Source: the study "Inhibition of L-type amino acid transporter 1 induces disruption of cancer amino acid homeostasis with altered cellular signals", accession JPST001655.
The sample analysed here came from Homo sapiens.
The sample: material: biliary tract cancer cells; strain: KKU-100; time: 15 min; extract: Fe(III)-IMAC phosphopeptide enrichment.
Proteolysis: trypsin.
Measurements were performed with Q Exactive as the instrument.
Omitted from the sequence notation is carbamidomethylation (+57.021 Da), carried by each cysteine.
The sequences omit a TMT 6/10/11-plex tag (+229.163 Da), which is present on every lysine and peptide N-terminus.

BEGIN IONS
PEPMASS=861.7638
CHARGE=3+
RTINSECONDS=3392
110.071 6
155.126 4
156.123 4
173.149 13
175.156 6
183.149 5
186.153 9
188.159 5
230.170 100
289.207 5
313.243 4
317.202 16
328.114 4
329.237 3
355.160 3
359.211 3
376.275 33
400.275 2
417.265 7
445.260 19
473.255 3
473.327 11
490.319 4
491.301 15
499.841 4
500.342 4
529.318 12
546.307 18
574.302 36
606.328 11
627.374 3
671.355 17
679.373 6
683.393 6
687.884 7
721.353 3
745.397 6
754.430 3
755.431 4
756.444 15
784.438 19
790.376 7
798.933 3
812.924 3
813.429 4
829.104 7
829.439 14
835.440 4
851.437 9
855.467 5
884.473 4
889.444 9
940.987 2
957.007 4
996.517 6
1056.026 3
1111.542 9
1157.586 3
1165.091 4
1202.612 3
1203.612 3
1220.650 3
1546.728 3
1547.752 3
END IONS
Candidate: SQEPIPDDQKVS[Phospho]DDDK (secure, 99%)
Modified residues: phosphorylation on S12 | Error: -1.0 ppm | Protein match: Protein LYRIC (MTDH, Q86UE4) | Location: 415-430 | Taxon: Homo sapiens
Identified fragments:
230.17,whole tag
289.21,a1
317.20,b1
328.11,internal PDD
355.16,internal QEP
376.28,y1
417.27,a2
445.26,b2
491.30,y2
546.31,a3
574.30,b3
606.33,y3
671.36,b4
687.88,y8-98^2
721.35,y4
745.40,y9-98^2
756.44,a5
784.44,b5
790.38,y5-98
798.93,b10^2
813.43,internal PDDQK
829.10,precursor-98^3
829.44,precursor-98^3 isotope
851.44,y11-98^2
889.44,y6-98
996.52,b7
1111.54,b8